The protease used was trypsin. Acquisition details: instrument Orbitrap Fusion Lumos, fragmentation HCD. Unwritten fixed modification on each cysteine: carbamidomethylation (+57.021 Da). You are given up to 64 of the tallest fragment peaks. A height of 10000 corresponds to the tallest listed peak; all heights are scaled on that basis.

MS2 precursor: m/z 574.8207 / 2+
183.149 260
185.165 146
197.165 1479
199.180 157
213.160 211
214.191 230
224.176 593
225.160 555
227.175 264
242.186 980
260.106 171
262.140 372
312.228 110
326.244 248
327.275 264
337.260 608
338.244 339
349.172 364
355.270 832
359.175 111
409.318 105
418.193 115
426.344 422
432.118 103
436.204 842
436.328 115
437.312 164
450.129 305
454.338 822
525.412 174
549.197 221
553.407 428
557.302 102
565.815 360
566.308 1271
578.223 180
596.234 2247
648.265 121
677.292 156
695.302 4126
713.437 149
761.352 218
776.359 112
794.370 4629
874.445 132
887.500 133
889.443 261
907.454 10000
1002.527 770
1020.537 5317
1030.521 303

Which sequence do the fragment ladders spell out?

The neutral mass of the precursor (m/z 574.8207, 2+) is 1147.627 Da.

y ladder, starting at 19.018 for water plus a proton, read from the C-terminus:
y2 262.140: +243.122 = perhaps D + K, or R + S (order unknown)
y3 349.172: +87.032 = S
y4 436.204: +87.032 = S
y5 596.234: +160.030 = C(+57.02)
y6 695.302: +99.068 = V
y7 794.370: +99.068 = V
y8 907.454: +113.084 = L/I
y9 1020.537: +113.083 = L/I
Delta mass, final y ion to intact peptide (MH+): 128.10 = K

b fragments, read from the N-terminus, starting with one proton (1.007):
b2 242.186: +241.179 = perhaps K + L/I (order unknown)
b3 355.270: +113.084 = L/I
b4 454.338: +99.068 = V
b5 553.407: +99.069 = V
b6 713.437: +160.030 = C(+57.02)
b8 887.500: +174.063 = possibly S + S
b9 1002.527: +115.027 = D
From the end of the b ladder to the whole peptide (MH+, less water): 128.10 = K

KLLVVCSSDK matches; calculated mass 1147.627 Da. The masses do not tell L from I, so that choice is not read from the ladders.

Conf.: very high
Peak identities:
185.17 int LV-CO
199.18 int LL-CO
213.16 int LV
214.19 a2
224.18 b2-H2O
225.16 b2-NH3
227.18 int LL
242.19 b2
260.11 int VC
262.14 y2
312.23 int LVV
326.24 int LLV
327.28 a3
337.26 b3-H2O
338.24 b3-NH3
349.17 y3
355.27 b3
359.18 int VVC
418.19 y4-H2O
426.34 a4
436.20 y4
436.33 b4-H2O
437.31 b4-NH3
450.13 int CSSD
454.34 b4
525.41 a5
553.41 b5
565.82 precursor-H2O²⁺
566.31 precursor-NH3²⁺
578.22 y5-H2O
596.23 y5
677.29 y6-H2O
695.30 y6
713.44 b6
776.36 y7-H2O
794.37 y7
887.50 b8
889.44 y8-H2O
907.45 y8
1002.53 b9
1020.54 y9